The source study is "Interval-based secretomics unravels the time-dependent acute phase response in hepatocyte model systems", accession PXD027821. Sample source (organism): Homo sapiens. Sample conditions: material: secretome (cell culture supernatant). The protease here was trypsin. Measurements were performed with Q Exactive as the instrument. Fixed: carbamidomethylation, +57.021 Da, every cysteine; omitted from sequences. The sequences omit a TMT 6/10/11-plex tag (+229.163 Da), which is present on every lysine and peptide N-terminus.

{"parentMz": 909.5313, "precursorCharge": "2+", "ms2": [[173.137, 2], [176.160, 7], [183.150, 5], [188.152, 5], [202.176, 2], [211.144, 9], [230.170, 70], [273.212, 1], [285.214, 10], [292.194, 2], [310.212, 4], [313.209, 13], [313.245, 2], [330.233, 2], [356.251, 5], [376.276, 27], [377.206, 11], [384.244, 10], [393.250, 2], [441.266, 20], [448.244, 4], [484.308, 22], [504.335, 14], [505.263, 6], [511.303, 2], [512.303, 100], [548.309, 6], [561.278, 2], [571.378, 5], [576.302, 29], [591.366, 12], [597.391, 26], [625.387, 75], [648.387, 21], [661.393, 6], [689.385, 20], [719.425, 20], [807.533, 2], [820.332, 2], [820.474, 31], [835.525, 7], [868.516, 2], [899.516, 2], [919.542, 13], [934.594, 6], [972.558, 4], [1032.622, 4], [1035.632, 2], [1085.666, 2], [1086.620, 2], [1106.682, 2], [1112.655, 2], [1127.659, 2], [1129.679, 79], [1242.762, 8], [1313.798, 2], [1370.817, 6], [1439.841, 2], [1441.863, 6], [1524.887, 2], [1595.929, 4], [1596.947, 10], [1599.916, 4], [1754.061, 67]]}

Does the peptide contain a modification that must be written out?
Yes. Mods: oxidation on M1.

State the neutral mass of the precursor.
The neutral mass is 1817.048 Da, from (m/z − 1.00728) × 2.

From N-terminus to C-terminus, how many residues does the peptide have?
Length: 14 residues.

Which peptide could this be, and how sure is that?
1) M(ox)AGAIPLVTAGSQK (0.99)

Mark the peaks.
{"whole tag": 230.170, "int. PLV": 310.212, "y1": 376.276, "b1": 377.206, "b2-CH4SO": 384.244, "b3-CH4SO": 441.266, "b2": 448.244, "y2": 504.335, "b3": 505.263, "b4-CH4SO": 512.303, "a4": 548.309, "b4": 576.302, "y3": 591.366, "b5-CH4SO": 625.387, "y4": 648.387, "a5": 661.393, "b5": 689.385, "y5": 719.425, "y6": 820.474, "b7-CH4SO": 835.525, "b7": 899.516, "y7": 919.542, "b8-CH4SO": 934.594, "y8": 1032.622, "b10-CH4SO": 1106.682, "y9-NH3": 1112.655, "y9": 1129.679, "y10": 1242.762, "y11": 1313.798, "y12": 1370.817, "y13": 1441.863}

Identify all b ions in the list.
b1, b2, b3, b4, b5 and b7.

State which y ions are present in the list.
y1, y2, y3, y4, y5, y6, y7, y8, y9, y10, y11, y12 and y13.

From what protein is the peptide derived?
Quinone oxidoreductase PIG3 (TP53I3, Q53FA7), residues 163 to 176.

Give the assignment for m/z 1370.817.
That's y12 at m/z 1370.817, in other words the last 12 residues (GAIPLVTAGSQK), charge 1+.